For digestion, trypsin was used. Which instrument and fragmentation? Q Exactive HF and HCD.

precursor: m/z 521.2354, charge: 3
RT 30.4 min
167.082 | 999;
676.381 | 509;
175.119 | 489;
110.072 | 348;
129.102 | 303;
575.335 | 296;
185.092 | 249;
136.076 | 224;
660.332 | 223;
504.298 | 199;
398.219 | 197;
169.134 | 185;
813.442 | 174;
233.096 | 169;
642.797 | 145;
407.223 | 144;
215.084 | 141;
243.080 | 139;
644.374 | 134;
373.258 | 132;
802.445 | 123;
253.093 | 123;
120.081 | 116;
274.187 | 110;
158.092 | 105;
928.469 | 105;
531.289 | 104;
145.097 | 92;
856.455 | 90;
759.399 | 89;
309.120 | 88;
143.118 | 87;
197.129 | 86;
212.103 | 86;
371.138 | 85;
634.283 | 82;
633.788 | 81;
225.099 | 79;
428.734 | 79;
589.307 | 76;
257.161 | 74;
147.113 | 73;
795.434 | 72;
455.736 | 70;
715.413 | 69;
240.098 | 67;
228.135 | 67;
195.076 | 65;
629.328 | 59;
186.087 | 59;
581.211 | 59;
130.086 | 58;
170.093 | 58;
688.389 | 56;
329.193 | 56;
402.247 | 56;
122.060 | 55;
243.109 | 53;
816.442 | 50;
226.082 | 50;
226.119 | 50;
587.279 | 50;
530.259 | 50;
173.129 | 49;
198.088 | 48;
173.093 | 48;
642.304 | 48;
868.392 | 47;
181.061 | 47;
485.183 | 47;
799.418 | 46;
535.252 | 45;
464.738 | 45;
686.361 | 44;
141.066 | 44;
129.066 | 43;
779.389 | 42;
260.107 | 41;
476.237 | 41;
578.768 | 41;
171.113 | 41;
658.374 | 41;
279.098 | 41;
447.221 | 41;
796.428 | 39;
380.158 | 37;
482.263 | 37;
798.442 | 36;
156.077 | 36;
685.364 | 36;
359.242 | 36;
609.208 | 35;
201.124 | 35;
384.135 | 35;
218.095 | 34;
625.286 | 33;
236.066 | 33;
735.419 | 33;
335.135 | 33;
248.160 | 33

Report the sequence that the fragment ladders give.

The precursor sits at m/z 521.2354 with charge 3+, so the neutral mass is 1560.684 Da.

Beginning at water plus a proton (19.018), read the y ions from the C-terminus:
y1 175.119: +156.101 = R
y2 274.187: +99.068 = V
y3 373.258: +99.071 = V
y4 504.298: +131.040 = M
y5 575.335: +71.037 = A
y6 676.381: +101.046 = T
y7 813.442: +137.061 = H
y8 928.469: +115.027 = D
Spacing between the final y ion and MH+: 633.22 = a gap that this step does not resolve

Result: <633.22>DHTAMVVR, incomplete where a mass is shown.

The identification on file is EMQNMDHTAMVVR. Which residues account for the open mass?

EMQNM weighs 633.225, for the gap of 633.22.
Calculated mass 1560.685 Da; observed 1560.684 Da.

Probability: 0.99
Peak annotations: {"y6": 676.381, "y1": 175.119, "imm H": 110.072, "y5": 575.335, "y4": 504.298, "y7-H2O^2": 398.219, "y7": 813.442, "a2": 233.096, "y11-NH3^2": 642.797, "y7^2": 407.223, "b2-H2O": 243.080, "y3": 373.258, "y2": 274.187, "y1-NH3": 158.092, "y8": 928.469, "b3-H2O": 371.138, "y2-NH3": 257.161, "y7-H2O": 795.434, "y8-H2O^2": 455.736, "y10^2": 587.279, "y9^2": 530.259, "y11-H2O^2": 642.304, "b4-H2O": 485.183, "y8^2": 464.738, "y10-NH3^2": 578.768, "y6-H2O": 658.374, "int(MDH)": 384.135}
Looks chimeric with: VSPVADDLAR, charge 2, m/z 521.78; its peaks: y3 359.242, y6 660.332, y7 759.399, y8 856.455